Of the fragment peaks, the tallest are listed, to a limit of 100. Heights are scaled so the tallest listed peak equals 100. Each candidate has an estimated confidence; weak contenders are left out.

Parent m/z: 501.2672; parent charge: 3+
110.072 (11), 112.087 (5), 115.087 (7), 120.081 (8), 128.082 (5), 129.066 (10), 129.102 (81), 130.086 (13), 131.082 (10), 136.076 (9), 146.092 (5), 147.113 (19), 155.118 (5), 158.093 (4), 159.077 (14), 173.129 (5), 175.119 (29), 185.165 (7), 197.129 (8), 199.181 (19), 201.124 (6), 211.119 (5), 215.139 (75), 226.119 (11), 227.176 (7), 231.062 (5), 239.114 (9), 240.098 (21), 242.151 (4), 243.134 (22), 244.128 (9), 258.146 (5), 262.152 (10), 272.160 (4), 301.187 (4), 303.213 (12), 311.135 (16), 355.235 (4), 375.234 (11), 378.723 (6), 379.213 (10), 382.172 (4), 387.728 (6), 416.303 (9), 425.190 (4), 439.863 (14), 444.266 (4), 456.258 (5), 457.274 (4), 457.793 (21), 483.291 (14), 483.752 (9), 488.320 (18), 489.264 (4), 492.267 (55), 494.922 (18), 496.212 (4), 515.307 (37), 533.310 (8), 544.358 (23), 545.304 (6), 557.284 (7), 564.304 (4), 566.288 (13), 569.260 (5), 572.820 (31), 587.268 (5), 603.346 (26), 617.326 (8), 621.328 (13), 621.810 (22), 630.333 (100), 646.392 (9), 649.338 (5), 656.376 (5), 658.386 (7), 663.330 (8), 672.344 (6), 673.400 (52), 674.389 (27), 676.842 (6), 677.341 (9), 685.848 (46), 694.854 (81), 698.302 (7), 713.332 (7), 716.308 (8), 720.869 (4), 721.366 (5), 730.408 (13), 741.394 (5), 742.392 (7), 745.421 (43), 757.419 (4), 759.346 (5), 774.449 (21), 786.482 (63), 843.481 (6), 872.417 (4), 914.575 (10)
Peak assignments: 147.113 y1 | 303.213 y2 | 544.358 y4 | 673.400 y5 | 786.482 y6 | 914.575 y7 | 457.793 y7²⁺ | 515.307 y8²⁺ | 572.820 y9²⁺ | 630.333 y10²⁺ | 694.854 y11²⁺ | 243.134 b2 | 716.308 b6 | 129.102 y1-H2O | 130.086 y1-NH3 | 656.376 y5-NH3 | 564.304 y9-NH3²⁺ | 621.328 y10-H2O²⁺ | 685.848 y11-H2O²⁺ | 698.302 b6-H2O | 215.139 a2 | 231.062 internal DD | 242.151 internal QI | 244.128 internal DK | 112.087 Imm-R-NH3
Match: LEDDDKLEQIRK (confidence 99%)
Modified residues: none; Formula: C63H108N18O24; Intensity explained: 50%; Backbone bonds with an ion: 10 of 11; Organism: Homo sapiens; Observed mass: 1500.780 Da; Stretches of unproven order: Q9-I10

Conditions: Derived from Homo sapiens. The sample: material: lung tissue; clinical group: adjacent non-malignant lung tissue; method: nanoLC-MS/MS, Q Exactive Plus, data-dependent, label-free. Fragmentation was carried out by HCD.